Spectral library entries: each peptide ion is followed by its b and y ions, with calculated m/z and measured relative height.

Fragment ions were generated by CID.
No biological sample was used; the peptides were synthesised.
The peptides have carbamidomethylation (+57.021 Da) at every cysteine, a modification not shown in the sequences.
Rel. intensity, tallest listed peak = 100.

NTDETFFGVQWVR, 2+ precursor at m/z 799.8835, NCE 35
274.187 7 y2
331.125 2 b3
460.167 53 b4
561.215 13 b5
570.303 2 y9^2+
588.325 86 y4
634.825 2 y10^2+
687.394 18 y5
692.338 8 y11^2+
708.284 25 b6
742.862 4 y12^2+
744.415 100 y6
855.352 27 b7
891.484 94 y7
912.373 7 b8
1011.442 38 b9
1038.552 42 y8
1139.600 56 y9
1268.642 7 y10
1325.580 14 b11
1383.669 12 y11
1424.648 18 b12

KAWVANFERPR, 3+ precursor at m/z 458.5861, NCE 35
200.139 1 b2
428.273 2 y3
445.236 8 y7^2+
494.770 14 y8^2+
587.809 35 y9^2+
623.328 100 y10^2+

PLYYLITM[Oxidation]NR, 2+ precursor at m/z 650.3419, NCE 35
211.144 10 b2
289.162 6 y2
374.207 29 b3
436.197 16 y3
537.245 100 y4
545.273 7 y8^2+
601.816 2 y9^2+
763.413 84 y6
864.487 12 b7
926.476 43 y7
1011.522 4 b8
1089.540 51 y8
1125.565 3 b9
1202.624 3 y9

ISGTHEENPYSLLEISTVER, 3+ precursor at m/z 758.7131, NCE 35
258.145 1 b3
296.158 1 y5^2+
304.162 13 y2
377.672 2 b7^2+
403.230 21 y3
473.764 5 y8^2+
483.220 4 b9^2+
504.278 71 y4
530.306 5 y9^2+
564.751 10 b10^2+
573.822 12 y10^2+
591.310 84 y5
608.267 15 b11^2+
625.294 2 b6
664.810 31 b12^2+
703.880 6 y12^2+
704.394 64 y6
721.352 83 b13^2+
785.873 87 b14^2+
825.423 1 y14^2+
833.436 95 y7
842.415 100 b15^2+
868.380 9 b8
885.931 75 b16^2+
936.455 18 b17^2+
946.520 32 y8
958.473 6 y16^2+
965.432 3 b9
985.989 27 b18^2+
1037.508 4 y18^2+
1050.510 29 b19^2+
1059.604 5 y9
1128.496 3 b10
1146.636 11 y10
1215.528 3 b11
1328.612 2 b12
1441.696 1 b13

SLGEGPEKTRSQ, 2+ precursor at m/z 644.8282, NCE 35
201.123 5 b2
258.145 6 b3
374.701 3 y6^2+
387.187 5 b4
390.210 8 y3
423.227 8 y7^2+
444.209 3 b5
451.738 71 y8^2+
491.257 31 y4
516.259 12 y9^2+
528.278 17 b10^2+
544.770 100 y10^2+
571.794 51 b11^2+
601.312 22 y11^2+
619.352 28 y5
670.304 2 b7
748.395 9 y6
798.399 8 b8
845.448 29 y7
899.447 6 b9
902.469 54 y8
1031.512 3 y9
1055.548 3 b10
1088.533 14 y10
1142.580 6 b11

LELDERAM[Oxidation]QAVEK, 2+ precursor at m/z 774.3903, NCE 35
243.134 9 b2
276.155 21 y2
356.218 5 b3
375.224 16 y3
446.261 16 y4
471.245 12 b4
474.750 2 y8^2+
539.271 100 y9^2+
551.763 5 b9^2+
574.320 9 y5
587.282 28 b10^2+
596.785 9 y10^2+
600.288 5 b5
636.816 9 b11^2+
653.327 93 y11^2+
701.338 7 b12^2+
717.848 9 y12^2+
721.355 19 y6
756.389 40 b6
792.392 7 y7
827.426 9 b7
948.493 16 y8
974.461 19 b8
1077.536 21 y9
1102.520 19 b9
1173.557 28 b10
1192.563 7 y10
1272.625 65 b11
1305.647 5 y11
1401.668 42 b12

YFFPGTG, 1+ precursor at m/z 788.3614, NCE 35
311.139 1 b2
331.161 100 y4
458.207 4 b3
478.230 44 y5
555.260 2 b4
612.282 7 b5
713.329 32 b6

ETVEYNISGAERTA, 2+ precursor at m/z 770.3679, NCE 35
330.166 2 b3
347.204 13 y3
459.209 6 b4
476.246 21 y4
541.267 2 y10^2+
547.283 8 y5
604.305 58 y6
605.789 20 y11^2+
622.272 7 b5
655.323 18 y12^2+
675.320 28 b12^2+
691.337 100 y7
705.847 4 y13^2+
725.844 27 b13^2+
736.315 11 b6
804.421 22 y8
849.399 18 b7
918.464 54 y9
936.431 10 b8
993.452 3 b9
1064.490 10 b10
1081.527 31 y10
1193.532 8 b11
1210.570 15 y11
1309.638 4 y12
1349.633 6 b12

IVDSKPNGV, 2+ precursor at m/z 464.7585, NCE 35
213.160 33 b2
328.187 6 b3
386.203 3 y4
406.219 2 b8^2+
415.219 2 b4
514.298 2 y5
543.314 2 b5
601.330 7 y6
716.357 100 y7
815.426 4 y8

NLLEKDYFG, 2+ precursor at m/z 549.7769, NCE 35
223.108 11 y2
228.134 29 b2
341.218 36 b3
386.171 1 y3
436.213 4 y7^2+
470.261 20 b4
492.755 7 y8^2+
501.198 2 y4
512.261 57 b8^2+
598.356 2 b5
629.293 15 y5
713.383 2 b6
758.336 65 y6
871.420 100 y7
876.446 29 b7

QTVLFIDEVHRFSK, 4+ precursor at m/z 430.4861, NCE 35
147.113 1 y1
258.485 2 y6^3+
301.500 1 y7^3+
329.182 2 b3
337.690 2 y5^2+
339.842 6 y8^3+
377.537 27 y9^3+
381.213 4 y3
387.224 70 y6^2+
442.266 5 b4
451.746 8 y7^2+
464.254 11 y11^3+
495.933 2 b12^3+
497.277 8 y12^3+
509.259 100 y8^2+
524.944 2 b13^3+
530.959 2 y13^3+
537.314 1 y4
565.801 35 y9^2+
589.334 11 b5
639.336 21 y10^2+
695.878 5 y11^2+

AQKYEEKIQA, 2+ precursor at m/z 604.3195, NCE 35
200.103 29 b2
218.114 9 y2
328.198 7 b3
331.198 11 y3
375.177 3 b6^2+
439.224 5 b7^2+
440.724 8 y7^2+
459.293 14 y4
491.261 25 b4
495.766 16 b8^2+
504.772 100 y8^2+
559.796 66 b9^2+
568.801 41 y9^2+
588.335 29 y5
620.304 18 b5
717.378 33 y6
749.346 13 b6
877.441 14 b7
880.441 78 y7
990.525 34 b8
1008.536 33 y8

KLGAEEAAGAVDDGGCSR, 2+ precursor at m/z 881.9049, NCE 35
262.151 1 y2
370.245 4 b4
422.182 1 y3
479.203 5 y4
499.287 9 b5
536.225 100 y5
628.330 16 b6
642.807 5 b14^2+
651.252 73 y6
671.318 6 b15^2+
697.286 2 y14^2+
699.367 23 b7
732.805 4 y15^2+
751.333 2 b16^2+
761.315 5 y16^2+
766.278 39 y7
770.404 41 b8
794.849 2 b17^2+
817.857 11 y17^2+
827.426 21 b9
865.347 62 y8
898.463 17 b10
936.384 22 y9
993.405 96 y10
997.531 27 b11
1064.443 56 y11
1112.558 50 b12
1135.480 49 y12
1227.585 73 b13
1264.522 30 y13
1284.607 1 b14
1341.628 2 b15
1393.565 13 y14
1464.602 6 y15
1501.659 2 b16
1521.623 21 y16
1588.691 4 b17
1634.708 5 y17